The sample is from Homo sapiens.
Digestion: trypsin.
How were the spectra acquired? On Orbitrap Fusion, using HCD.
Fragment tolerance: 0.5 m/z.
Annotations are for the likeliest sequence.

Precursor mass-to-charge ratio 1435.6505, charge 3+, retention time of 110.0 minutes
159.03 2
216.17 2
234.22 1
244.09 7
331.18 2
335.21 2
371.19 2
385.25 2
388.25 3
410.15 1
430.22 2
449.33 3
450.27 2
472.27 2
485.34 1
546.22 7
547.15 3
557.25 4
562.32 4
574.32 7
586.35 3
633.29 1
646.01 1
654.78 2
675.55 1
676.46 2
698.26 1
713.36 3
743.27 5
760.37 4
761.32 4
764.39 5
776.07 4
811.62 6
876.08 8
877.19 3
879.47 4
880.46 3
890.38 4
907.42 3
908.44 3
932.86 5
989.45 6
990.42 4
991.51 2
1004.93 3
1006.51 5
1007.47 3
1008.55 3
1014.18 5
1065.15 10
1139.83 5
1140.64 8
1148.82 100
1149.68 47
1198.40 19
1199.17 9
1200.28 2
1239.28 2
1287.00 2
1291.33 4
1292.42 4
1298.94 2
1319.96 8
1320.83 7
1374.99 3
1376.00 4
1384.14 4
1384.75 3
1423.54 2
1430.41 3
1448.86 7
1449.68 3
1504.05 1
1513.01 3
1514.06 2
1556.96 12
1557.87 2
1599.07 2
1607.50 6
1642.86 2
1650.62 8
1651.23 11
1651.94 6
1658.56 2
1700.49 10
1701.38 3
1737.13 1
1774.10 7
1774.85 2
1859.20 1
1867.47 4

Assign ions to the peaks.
{"y2 +SK": 234.22, "y3 +T": 335.21, "y4 +N": 449.33, "y5 +I": 562.32, "y7 +SD": 764.39, "y8 +D": 879.47, "y14²⁺": 776.07, "y15²⁺ +A": 811.62, "y16²⁺ +E": 876.08, "y18²⁺ +YL": 1014.18, "y21²⁺ +PAT": 1148.82, "y22²⁺ +V": 1198.40, "y23²⁺ +W": 1291.33, "y24²⁺ +G": 1319.96, "y27²⁺ +EEQ": 1513.01, "b2 +NE": 244.09, "b3 +S": 331.18, "b4 +G": 388.25, "b5 +W": 574.32, "b6 +W": 760.37, "b7 +F": 907.42, "b8 +V": 1006.51, "b5-NH3": 557.25, "b6-NH3": 743.27, "b7-NH3": 890.38, "b8-NH3": 989.45, "y30²⁺ or b14-NH3": 1650.62, "immonium W": 159.03, "b8-NH3 iso1": 990.42, "b8 iso1": 1007.47}

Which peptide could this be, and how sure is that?
- NESGWWFVSTSEEQGWVPATYLEAQNGTRDDSDINTSK	high

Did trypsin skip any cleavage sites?
No cut occurred after R29, so the count is 1.

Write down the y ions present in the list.
y2, y3, y4, y5, y7, y8, y14, y15, y16, y18, y21, y22, y23, y24 and y27.